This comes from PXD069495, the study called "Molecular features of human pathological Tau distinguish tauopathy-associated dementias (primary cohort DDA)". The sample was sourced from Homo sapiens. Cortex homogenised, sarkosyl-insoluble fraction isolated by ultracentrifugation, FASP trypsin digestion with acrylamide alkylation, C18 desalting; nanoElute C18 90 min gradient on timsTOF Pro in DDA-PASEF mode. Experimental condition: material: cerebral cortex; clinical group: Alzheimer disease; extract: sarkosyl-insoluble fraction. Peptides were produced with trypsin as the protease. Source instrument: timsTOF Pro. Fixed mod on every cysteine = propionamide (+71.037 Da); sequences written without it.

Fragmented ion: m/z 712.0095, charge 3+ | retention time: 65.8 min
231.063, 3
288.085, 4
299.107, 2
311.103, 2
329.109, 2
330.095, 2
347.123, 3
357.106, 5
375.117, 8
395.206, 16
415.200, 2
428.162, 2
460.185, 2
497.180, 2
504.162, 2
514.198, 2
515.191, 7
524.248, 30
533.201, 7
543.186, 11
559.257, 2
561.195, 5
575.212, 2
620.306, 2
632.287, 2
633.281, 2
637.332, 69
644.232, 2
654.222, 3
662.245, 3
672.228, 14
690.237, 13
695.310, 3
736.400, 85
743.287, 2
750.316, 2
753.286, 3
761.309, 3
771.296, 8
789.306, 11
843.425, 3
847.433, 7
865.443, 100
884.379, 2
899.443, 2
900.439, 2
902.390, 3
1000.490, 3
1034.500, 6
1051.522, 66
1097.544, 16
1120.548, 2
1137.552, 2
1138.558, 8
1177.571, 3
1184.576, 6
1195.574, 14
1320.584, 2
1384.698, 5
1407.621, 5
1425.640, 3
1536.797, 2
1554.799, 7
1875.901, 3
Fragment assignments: y5+ 632.29, y8+ +GPL 899.44, y9+ +T 1000.49, y10+ +P 1097.54, y11+ +S 1184.58, y13+ +LS 1384.70, y15+ +GL 1554.80, y17+ +FC 1875.90, b6+ 750.32, y15-H2O+ 1536.80
Candidate peptides:
1. EEFCGLLSSPTGPLSSCHK	90%
Formula: C91H144N24O31S2
Monoisotopic mass: 2132.9871 Da
Share of listed intensity explained: 8%
Bonds covered: 8 of 18
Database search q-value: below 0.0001
Source protein: IgGFc-binding protein (FCGBP, Q9Y6R7)
Species: Homo sapiens
Order not fixed by the main ion series: F3-C4, G5-L6, L7-S8, G12-L14, S15-K19